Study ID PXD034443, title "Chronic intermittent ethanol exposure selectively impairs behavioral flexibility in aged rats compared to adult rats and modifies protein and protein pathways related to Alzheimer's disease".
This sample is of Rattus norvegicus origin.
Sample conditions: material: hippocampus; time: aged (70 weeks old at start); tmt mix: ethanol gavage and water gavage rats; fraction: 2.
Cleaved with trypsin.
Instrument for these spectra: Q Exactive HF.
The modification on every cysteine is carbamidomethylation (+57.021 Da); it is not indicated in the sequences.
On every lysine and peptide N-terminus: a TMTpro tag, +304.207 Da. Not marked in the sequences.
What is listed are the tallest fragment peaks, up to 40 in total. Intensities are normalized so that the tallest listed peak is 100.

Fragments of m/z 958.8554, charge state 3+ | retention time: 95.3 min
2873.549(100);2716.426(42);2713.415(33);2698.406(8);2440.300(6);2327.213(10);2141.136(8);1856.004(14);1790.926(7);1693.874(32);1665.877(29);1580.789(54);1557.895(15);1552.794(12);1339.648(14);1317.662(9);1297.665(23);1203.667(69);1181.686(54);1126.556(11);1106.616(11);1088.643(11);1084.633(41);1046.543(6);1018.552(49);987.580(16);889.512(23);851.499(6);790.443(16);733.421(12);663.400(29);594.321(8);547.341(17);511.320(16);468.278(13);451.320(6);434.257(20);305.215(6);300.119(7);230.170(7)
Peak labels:
intact tag 305.215
b1 434.257
b2 547.341
y3 663.400
b3 733.421
b4 790.443
b5 889.512
y6 987.580
b6 1018.552
y7 1084.633
y8 1181.686
b9 1339.648
a11 1552.794
b11 1580.789
a12 1665.877
b12 1693.874
b13 1790.926
Top candidate: EIWGVEPSDLQIPPPNLPKD + a sodium ion in place of a proton (+21.982 Da) (site open)
Estimated confidence: probable
From protein: Alpha-1,4 glucan phosphorylase (Pygb, A0A8I6G9W3)
Taxon: Rattus norvegicus
Precursor neutral mass: 2873.544 Da